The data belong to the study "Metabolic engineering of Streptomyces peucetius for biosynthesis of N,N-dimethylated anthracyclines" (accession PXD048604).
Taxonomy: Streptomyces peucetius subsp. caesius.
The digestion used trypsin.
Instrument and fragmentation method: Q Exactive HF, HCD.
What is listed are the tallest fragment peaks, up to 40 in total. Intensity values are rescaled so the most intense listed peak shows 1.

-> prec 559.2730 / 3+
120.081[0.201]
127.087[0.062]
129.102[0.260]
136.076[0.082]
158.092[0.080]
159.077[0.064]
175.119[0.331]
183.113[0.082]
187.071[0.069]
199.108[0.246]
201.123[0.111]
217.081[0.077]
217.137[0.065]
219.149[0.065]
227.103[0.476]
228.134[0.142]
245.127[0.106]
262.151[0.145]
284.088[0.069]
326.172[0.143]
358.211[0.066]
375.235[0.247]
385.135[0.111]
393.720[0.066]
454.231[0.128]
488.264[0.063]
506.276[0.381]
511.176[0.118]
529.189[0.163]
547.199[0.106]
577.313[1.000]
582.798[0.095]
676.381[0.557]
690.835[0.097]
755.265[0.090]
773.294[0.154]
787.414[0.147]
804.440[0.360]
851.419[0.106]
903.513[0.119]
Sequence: EGDTGSPEVQVAMLSR (0.99)
Modifications: none
Chemical formula: C68H114N20O27S
Calculated mass: 1674.7883 Da
Error: +5.3 ppm
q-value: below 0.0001
Protein: Small ribosomal subunit protein uS15 (rpsO, A0ABY6ICN3)
Taxon: Streptomyces peucetius
Observed mass: 1674.797 Da
Annotated peaks: y1+ (175.119), y2+ (262.151), y3+ (375.235), y4+ (506.276), y5+ (577.313), y6+ (676.381), y7+ (804.440), y8+ (903.513), b2+ (187.071), b6+ (547.199), b8+ (773.294), y1-NH3+ (158.092), y2-NH3+ (245.127), y3-NH3+ (358.211), y4-H2O+ (488.264), y7-NH3+ (787.414), y7-H2O++ (393.720), b3-H2O+ (284.088), b4-H2O+ (385.135), b6-H2O+ (529.189), a2+ (159.077), internal-LS-H2O (183.113), internal-PE-CO (199.108), internal-LS (201.123), internal-DT (217.081), internal-PE (227.103), internal-VQ (228.134), internal-PEV (326.172), internal-PEVQ (454.231)